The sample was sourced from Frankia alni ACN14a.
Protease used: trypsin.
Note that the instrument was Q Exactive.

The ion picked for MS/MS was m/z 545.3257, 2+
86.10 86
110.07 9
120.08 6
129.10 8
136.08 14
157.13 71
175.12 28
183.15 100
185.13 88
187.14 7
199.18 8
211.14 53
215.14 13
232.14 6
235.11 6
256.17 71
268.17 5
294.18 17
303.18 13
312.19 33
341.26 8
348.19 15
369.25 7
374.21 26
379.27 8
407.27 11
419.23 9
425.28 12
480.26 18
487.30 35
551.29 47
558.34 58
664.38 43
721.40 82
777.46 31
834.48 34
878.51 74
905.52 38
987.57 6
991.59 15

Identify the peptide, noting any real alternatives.
ALALYALAAGR
Match probability: 99%

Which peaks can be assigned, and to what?
185.13 is b2+, 86.10 is imm(L/I), 721.40 is y7+, 157.13 is a2+, 256.17 is b3+, 558.34 is y6+, 905.52 is y9+, 487.30 is y5+, 834.48 is y8+, 175.12 is y1+, 374.21 is y4+, 348.19 is ALY internal, 136.08 is imm(Y), 303.18 is y3+, 419.23 is ALYA internal, 341.26 is a4+, 369.25 is b4+, 232.14 is y2+, 235.11 is YA internal

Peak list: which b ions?
b2, b3 and b4.

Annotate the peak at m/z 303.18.
Identity of m/z 303.18: y3+ - the last 3 residues (AGR), charge 1+.